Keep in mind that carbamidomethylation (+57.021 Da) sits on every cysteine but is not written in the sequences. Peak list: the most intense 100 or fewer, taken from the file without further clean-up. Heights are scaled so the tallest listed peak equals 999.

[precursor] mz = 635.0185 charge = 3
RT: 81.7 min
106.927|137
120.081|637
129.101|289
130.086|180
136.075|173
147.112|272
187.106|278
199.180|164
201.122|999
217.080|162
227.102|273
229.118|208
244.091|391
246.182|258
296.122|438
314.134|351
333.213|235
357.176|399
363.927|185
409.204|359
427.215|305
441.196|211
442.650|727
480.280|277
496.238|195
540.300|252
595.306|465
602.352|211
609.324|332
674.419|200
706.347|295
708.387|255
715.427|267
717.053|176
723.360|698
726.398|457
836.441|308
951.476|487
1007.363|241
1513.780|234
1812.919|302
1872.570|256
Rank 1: IPESISVLIDIQDFSVK (99%)
PTMs: none
Molecular formula: C87H143N19O28
Peak identities: internal-SI = 201.122; y6 = 723.360; imm. F = 120.081; y8 = 951.476; y5 = 595.306; b7 = 726.398; internal-PES-H2O = 296.122; internal-DIQ = 357.176; internal-QD = 244.091; b4-H2O = 409.204; internal-PES = 314.134; b6-H2O = 609.324; y7 = 836.441; b4 = 427.215; y6-NH3 = 706.347; y1-H2O = 129.101; internal-SV = 187.106; y4 = 480.280; internal-PE = 227.102; y1 = 147.112; y2 = 246.182; b7-H2O = 708.387; b5 = 540.300; y3 = 333.213; internal-ID = 229.118; y1-NH3 = 130.086; internal-ES = 217.080

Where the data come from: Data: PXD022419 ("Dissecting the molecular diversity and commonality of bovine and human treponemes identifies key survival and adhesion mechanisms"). Conditions of this sample: material: cell pellet. The peptides come from proteins digested with trypsin. The mass spectrometer used for acquisition was Q Exactive.